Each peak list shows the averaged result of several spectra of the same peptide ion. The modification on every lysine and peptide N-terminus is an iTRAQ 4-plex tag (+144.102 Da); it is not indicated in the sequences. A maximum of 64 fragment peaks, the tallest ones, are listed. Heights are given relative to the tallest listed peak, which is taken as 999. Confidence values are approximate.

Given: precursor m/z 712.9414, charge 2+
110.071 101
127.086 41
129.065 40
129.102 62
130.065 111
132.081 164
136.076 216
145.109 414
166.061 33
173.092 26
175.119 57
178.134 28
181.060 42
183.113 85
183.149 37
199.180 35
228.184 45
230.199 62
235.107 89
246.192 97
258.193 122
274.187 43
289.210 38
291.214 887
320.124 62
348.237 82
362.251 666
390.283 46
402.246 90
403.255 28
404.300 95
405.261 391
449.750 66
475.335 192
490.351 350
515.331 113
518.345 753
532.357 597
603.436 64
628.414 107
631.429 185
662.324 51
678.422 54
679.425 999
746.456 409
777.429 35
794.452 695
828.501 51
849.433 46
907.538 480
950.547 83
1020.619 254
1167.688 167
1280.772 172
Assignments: y1 at 291.214 | y2 at 362.251 | y3 at 475.335 | y4 at 532.357 | y5 at 679.425 | y6 at 794.452 | y7 at 907.538 | y8 at 1020.619 | y9 at 1167.688 | b1 at 258.193 | b2 at 405.261 | b3 at 518.345 | b4 at 631.429 | b5 at 746.456 | b7 at 950.547 | y1-NH3 at 274.187 | y4-NH3 at 515.331 | y6-NH3 at 777.429 | a1 at 230.199 | a3 at 490.351 | a4 at 603.436 | int DFG at 320.124 | whole tag at 145.109
Candidate peptides:
1) LFLIDFGLAK, 99%
Molecular formula: C65[13C]6H113N13[15N]2O15; Theoretical neutral mass: 1423.8683 Da; Order not fixed by the main ion series: none

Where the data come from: The biological source of the sample is Plasmodium falciparum. Dissociation method: HCD.